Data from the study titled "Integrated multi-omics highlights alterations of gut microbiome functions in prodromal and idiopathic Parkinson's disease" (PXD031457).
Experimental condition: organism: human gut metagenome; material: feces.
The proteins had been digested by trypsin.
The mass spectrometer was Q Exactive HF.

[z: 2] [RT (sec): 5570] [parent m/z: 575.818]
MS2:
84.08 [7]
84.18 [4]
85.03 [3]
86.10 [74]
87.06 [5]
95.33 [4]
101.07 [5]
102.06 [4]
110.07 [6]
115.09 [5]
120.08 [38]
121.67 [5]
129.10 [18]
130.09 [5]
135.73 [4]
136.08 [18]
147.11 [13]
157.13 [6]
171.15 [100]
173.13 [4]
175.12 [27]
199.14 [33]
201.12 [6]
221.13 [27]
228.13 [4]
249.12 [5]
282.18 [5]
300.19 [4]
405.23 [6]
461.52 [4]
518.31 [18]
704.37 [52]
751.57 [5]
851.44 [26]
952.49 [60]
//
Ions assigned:
y(1) 175.12
y(4) 518.31
y(6) 704.37
y(7) 851.44
y(8) 952.49
b(2) 199.14
b(3) 300.19
b(3)-H2O 282.18
a(2) 171.15
internal-VT-CO 173.13
internal-VT 201.12
internal-TF-CO 221.13
internal-TF 249.12
immonium L/I 86.10
immonium E 102.06
immonium F 120.08
Peptide: VVTFGEVMLR (confidence 55%); or VVTFGEIMVR (confidence 25%)
Observed mass: 1149.621 Da